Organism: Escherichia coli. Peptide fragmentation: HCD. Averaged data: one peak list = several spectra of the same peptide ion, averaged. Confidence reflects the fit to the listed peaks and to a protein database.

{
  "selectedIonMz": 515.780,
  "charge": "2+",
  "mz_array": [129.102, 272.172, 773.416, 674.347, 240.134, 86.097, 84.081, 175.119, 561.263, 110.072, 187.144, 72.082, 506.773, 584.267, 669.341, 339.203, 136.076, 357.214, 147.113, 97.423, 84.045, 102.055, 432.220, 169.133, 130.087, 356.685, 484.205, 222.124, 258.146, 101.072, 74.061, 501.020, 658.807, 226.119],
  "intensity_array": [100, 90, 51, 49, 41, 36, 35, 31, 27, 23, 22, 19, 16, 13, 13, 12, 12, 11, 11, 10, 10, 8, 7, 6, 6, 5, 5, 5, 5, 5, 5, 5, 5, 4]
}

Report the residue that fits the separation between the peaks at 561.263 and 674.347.
The separation is 113.084, consistent with leucine or isoleucine (L/I) at residue mass 113.084.

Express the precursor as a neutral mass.
1029.545 Da, found by subtracting 1.00728 from the m/z and multiplying the difference by 2.

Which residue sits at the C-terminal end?
Arginine, i.e. R.

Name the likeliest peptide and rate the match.
EKVIEQER (prob. 99%)

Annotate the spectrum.
imm V = 72.082 | imm E-H2O = 84.045 | imm K-NH3 = 84.081 | imm L/I = 86.097 | imm Q = 101.072 | a1 = 102.055 | y1 = 175.119 | b2-H2O = 240.134 | b2 = 258.146 | b3-H2O = 339.203 | b3 = 357.214 | y3 = 432.220 | precursor-H2O(2+) = 506.773 | y4 = 561.263 | y5 = 674.347 | y6 = 773.416

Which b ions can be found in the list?
b2 and b3.